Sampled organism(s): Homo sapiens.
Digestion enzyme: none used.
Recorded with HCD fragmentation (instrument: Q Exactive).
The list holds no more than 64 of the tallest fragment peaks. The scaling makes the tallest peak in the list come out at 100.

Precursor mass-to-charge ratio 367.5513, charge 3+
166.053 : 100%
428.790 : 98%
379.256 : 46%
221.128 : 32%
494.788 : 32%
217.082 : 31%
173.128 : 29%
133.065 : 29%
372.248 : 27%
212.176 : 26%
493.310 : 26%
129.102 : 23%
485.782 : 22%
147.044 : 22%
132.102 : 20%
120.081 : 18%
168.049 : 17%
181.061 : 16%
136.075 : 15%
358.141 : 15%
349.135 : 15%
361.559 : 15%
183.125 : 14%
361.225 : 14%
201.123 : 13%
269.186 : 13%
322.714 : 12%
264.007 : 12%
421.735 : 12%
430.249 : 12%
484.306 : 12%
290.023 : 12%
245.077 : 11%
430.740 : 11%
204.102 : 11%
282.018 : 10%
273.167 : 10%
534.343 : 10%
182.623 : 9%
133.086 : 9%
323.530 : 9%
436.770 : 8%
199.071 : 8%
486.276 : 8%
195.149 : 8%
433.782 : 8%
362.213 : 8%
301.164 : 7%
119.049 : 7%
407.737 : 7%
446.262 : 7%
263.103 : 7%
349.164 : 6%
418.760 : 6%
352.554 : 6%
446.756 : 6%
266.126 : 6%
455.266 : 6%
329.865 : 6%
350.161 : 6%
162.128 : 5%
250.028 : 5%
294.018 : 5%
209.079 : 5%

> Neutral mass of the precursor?
Computed: 1099.632 Da. Method: (m/z − 1.00728) × 3.

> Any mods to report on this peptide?
No, none.

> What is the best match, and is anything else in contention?
1) DEVLRRVTL: almost certain, 99%

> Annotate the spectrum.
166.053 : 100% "none"
428.790 : 98% "y7(2+)"
379.256 : 46% "y6(2+)"
221.128 : 32% "none"
494.788 : 32% "none"
217.082 : 31% "a2"
173.128 : 29% "none"
133.065 : 29% "none"
372.248 : 27% "none"
212.176 : 26% "none"
493.310 : 26% "y8(2+)"
129.102 : 23% "none"
485.782 : 22% "none"
147.044 : 22% "none"
132.102 : 20% "y1"
120.081 : 18% "none"
168.049 : 17% "none"
181.061 : 16% "none"
136.075 : 15% "none"
358.141 : 15% "none"
349.135 : 15% "none"
361.559 : 15% "none"
183.125 : 14% "none"
361.225 : 14% "none"
201.123 : 13% "none"
269.186 : 13% "none"
322.714 : 12% "y5(2+)"
264.007 : 12% "none"
421.735 : 12% "none"
430.249 : 12% "none"
484.306 : 12% "y8-18(2+)"
290.023 : 12% "none"
245.077 : 11% "b2"
430.740 : 11% "none"
204.102 : 11% "none"
282.018 : 10% "none"
273.167 : 10% "none"
534.343 : 10% "none"
182.623 : 9% "none"
133.086 : 9% "none"
323.530 : 9% "none"
436.770 : 8% "none"
199.071 : 8% "none"
486.276 : 8% "none"
195.149 : 8% "none"
433.782 : 8% "none"
362.213 : 8% "none"
301.164 : 7% "none"
119.049 : 7% "none"
407.737 : 7% "none"
446.262 : 7% "none"
263.103 : 7% "none"
349.164 : 6% "none"
418.760 : 6% "none"
352.554 : 6% "none"
446.756 : 6% "none"
266.126 : 6% "none"
455.266 : 6% "none"
329.865 : 6% "none"
350.161 : 6% "none"
162.128 : 5% "none"
250.028 : 5% "none"
294.018 : 5% "none"
209.079 : 5% "none"

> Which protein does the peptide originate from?
GEM-interacting protein (GMIP, Q9P107), residues 304 to 312.

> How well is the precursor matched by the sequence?
The calculated m/z equals 367.5523; accordingly, the error equals -2.6 ppm.

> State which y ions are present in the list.
y1, y5, y6, y7 and y8.